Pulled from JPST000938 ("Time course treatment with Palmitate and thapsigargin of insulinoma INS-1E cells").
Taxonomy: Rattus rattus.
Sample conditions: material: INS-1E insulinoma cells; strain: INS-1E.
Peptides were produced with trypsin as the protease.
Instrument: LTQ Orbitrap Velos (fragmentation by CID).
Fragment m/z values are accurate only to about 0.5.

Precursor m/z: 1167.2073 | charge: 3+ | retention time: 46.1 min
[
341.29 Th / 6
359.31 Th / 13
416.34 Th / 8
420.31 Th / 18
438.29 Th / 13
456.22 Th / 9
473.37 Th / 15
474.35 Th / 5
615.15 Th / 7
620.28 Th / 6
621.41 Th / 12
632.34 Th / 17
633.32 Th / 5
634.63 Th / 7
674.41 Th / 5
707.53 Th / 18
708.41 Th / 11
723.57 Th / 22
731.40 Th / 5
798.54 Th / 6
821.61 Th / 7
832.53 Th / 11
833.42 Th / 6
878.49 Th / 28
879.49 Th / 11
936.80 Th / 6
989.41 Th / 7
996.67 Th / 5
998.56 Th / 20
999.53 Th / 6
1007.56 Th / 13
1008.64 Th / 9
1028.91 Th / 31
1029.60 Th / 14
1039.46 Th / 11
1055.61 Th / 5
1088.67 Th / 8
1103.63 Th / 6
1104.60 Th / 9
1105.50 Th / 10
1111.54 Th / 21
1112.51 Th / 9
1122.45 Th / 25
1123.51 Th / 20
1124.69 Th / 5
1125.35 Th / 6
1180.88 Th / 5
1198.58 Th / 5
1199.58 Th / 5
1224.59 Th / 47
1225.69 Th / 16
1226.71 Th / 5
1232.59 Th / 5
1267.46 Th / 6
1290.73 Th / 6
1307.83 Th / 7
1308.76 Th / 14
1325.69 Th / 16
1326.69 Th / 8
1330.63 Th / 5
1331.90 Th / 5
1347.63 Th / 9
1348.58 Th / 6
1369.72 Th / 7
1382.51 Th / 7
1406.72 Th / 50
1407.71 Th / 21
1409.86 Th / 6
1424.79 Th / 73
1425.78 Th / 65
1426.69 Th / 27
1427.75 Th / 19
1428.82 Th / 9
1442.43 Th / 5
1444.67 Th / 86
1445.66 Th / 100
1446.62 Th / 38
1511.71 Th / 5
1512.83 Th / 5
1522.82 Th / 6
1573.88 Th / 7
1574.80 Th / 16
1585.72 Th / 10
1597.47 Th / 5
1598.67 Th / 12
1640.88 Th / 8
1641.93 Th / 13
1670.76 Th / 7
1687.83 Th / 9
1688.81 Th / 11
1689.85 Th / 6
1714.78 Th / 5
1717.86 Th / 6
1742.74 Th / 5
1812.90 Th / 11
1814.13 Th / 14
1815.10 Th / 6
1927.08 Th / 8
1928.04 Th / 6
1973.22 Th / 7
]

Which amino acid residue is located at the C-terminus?
R, arginine.

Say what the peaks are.
359.31 (y3) | 473.37 (y4) | 620.28 (y5) | 707.53 (y6) | 878.49 (y8) | 1007.56 (y9) | 1122.45 (y10) | 1347.63 (y12) | 674.41 (y12²⁺) | 1444.67 (y13) | 1573.88 (y14) | 1687.83 (y15) | 420.31 (b1) | 621.41 (b3) | 998.56 (b6) | 1111.54 (b7) | 1224.59 (b8) | 1325.69 (b9) | 1424.79 (b10) | 1511.71 (b11) | 1640.88 (b12) | 1812.90 (b14) | 1927.08 (b15) | 1028.91 (b16²⁺) | 341.29 (y3-H2O) | 456.22 (y4-NH3) | 989.41 (y9-H2O) | 1104.60 (y10-H2O) | 1105.50 (y10-NH3) | 1232.59 (y11-H2O) | 1330.63 (y12-NH3) | 1670.76 (y15-NH3) | 1029.60 (y19-H2O²⁺) | 1308.76 (b9-NH3) | 1406.72 (b10-H2O) | 474.35 (y4 13C) | 879.49 (y8 13C) | 999.53 (b6 13C) | 1008.64 (y9 13C) | 1112.51 (b7 13C) | 1123.51 (y10 13C) | 1225.69 (b8 13C) | 1326.69 (b9 13C) | 1348.58 (y12 13C) | 1425.78 (b10 13C) | 1512.83 (b11 13C) | 1688.81 (y15 13C) | 1928.04 (b15 13C)

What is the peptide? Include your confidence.
  (+304.21)-DNSDFDLLTVSETANEPPQDEGNSFNSPR (prob. 0.99)

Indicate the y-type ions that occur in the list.
y3, y4, y5, y6, y8, y9, y10, y12, y13, y14 and y15.

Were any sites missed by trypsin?
Missed cleavages: none.

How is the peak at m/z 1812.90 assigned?
Identity of m/z 1812.90: b14 - the first 14 residues (DNSDFDLLTVSETA), charge 1+.

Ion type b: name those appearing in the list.
b1, b3, b6, b7, b8, b9, b10, b11, b12, b14, b15 and b16.